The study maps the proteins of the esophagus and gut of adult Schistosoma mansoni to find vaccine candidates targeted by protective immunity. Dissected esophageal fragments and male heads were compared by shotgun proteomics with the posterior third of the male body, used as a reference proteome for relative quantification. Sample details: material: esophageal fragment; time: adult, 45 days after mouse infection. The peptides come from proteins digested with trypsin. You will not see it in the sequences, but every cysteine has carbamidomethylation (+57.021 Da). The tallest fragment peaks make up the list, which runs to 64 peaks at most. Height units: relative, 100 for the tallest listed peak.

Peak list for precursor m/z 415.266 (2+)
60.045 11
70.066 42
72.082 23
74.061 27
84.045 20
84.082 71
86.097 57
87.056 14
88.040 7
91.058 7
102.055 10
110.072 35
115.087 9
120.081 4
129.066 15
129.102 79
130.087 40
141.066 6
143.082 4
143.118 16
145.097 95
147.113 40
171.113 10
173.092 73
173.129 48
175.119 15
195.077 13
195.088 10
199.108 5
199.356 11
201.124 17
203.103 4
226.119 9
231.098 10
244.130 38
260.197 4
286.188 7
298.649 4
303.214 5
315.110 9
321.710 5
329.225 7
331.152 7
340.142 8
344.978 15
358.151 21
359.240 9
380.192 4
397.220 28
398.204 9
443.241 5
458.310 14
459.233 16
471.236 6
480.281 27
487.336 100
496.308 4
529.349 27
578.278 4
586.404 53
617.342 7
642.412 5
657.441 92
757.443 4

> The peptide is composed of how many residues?
It contains 8 residues.

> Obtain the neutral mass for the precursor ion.
828.517 Da, found by subtracting 1.00728 from the m/z and multiplying the difference by 2.

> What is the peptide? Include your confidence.
TAAVALRK (prob. 99%)

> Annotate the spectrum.
487.336 y4, 145.097 a2, 657.441 y6, 129.102 y1-H2O, 173.092 b2, 84.082 immonium K-NH3, 86.097 immonium L/I, 586.404 y5, 130.087 y1-NH3, 147.113 y1, 244.130 b3, 74.061 a1, 72.082 immonium V, 143.118 int AV-CO, 171.113 int AV, 115.087 int AA-CO, 226.119 b3-H2O, 329.225 y6²⁺, 286.188 y2-NH3, 303.214 y2, 143.082 int AA

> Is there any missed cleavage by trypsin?
Cleavage was missed after R7, for a total of 1.

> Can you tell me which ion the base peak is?
m/z 487.336 is y4: the last 4 residues (ALRK), charge 1+.

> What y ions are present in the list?
y1, y2, y4, y5 and y6.

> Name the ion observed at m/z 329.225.
m/z 329.225 is labelled y6²⁺, which refers to the last 6 residues (AVALRK), charge 2+.